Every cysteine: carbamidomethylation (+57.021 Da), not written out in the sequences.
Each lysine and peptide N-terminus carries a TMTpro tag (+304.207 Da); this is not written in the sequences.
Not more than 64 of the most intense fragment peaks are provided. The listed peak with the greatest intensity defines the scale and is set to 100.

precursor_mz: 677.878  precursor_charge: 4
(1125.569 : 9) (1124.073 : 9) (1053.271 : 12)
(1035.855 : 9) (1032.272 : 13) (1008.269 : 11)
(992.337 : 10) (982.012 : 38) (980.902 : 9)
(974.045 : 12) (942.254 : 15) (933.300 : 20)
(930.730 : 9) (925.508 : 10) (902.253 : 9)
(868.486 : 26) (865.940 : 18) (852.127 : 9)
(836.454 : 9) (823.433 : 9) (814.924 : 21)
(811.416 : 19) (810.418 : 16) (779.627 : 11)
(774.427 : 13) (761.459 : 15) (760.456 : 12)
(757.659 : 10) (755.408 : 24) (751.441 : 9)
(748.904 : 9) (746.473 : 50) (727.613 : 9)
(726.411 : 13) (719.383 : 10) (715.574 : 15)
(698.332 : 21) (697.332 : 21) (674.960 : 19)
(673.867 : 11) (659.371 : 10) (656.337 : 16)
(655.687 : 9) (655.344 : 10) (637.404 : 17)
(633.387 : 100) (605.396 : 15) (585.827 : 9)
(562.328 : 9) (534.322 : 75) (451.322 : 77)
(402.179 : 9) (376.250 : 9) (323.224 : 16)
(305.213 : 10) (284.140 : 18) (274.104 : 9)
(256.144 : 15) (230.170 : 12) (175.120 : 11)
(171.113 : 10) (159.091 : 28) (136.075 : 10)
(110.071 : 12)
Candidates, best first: {"ASAVLPPTCIQLLDSSNWK": 0.90}
PTMs: only the fixed ones; Chemical formula: C109[13C]14H200N26[15N]4O35S; Backbone bonds with an ion: 8 of 18; Source protein: Cytoskeleton-associated protein 5 (CKAP5, Q14008); Location: 596-614; Protein's organism: Homo sapiens; Measured neutral mass: 2707.483 Da; Order not fixed by the main ion series: S2-A3, P6-D14
Peak identities: W immonium = 159.09, cleaved tag = 305.21, b1 = 376.25, internal-CIQ = 402.18, y1 = 451.32, b3 = 534.32, a4 = 605.40, b4 = 633.39, y2 = 637.40, internal-PPTCIQ = 697.33, b5 = 746.47, y3 = 751.44, y5 = 925.51, y14 2+ = 982.01

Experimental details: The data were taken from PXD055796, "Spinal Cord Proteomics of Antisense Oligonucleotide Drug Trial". This one is from Homo sapiens. The sample: run type: fraction series; material: spinal cord tissue; extract: high-pH reversed-phase peptide fraction; fraction: 24. Proteins were proteolysed with trypsin. Acquisition: HCD on Orbitrap Astral.